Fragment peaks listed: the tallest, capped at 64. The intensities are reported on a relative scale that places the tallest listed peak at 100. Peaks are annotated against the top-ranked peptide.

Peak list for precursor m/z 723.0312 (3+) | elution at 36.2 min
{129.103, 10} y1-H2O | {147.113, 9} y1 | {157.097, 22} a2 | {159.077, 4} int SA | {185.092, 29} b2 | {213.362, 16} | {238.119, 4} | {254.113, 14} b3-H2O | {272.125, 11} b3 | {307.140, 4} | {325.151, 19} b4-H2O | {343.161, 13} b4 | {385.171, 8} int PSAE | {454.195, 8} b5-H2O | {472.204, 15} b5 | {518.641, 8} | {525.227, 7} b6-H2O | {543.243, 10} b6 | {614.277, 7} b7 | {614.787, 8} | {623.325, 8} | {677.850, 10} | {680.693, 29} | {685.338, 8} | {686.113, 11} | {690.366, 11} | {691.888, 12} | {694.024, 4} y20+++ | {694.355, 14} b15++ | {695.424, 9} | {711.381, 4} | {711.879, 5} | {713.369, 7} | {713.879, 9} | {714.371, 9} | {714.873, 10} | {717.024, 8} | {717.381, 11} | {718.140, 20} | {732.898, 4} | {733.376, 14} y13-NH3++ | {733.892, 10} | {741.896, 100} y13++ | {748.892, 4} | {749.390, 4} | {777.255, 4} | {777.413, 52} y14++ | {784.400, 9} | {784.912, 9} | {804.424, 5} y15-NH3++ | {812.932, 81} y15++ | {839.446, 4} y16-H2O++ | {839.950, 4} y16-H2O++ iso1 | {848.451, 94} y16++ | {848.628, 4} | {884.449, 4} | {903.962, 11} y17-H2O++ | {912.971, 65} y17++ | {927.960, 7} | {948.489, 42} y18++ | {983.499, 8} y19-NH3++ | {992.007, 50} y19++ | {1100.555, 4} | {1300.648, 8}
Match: SPSAEAAAPPPGPRTRDNFTK (high, 90%)
Cleavages seen: 10 of 20 | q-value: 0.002 | From protein: G protein-regulated inducer of neurite outgrowth 1 (Gprin1, Q3UNH4) | Protein positions: 691-711 | Taxon: Mus musculus | Residues the ladder does not order: P9-T15, R16-T20

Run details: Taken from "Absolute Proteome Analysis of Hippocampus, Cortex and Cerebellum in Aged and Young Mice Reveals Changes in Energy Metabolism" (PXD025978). This one is from Mus musculus. Protease: trypsin. The fragmentation method was HCD, and the measurements were made on Q Exactive HF.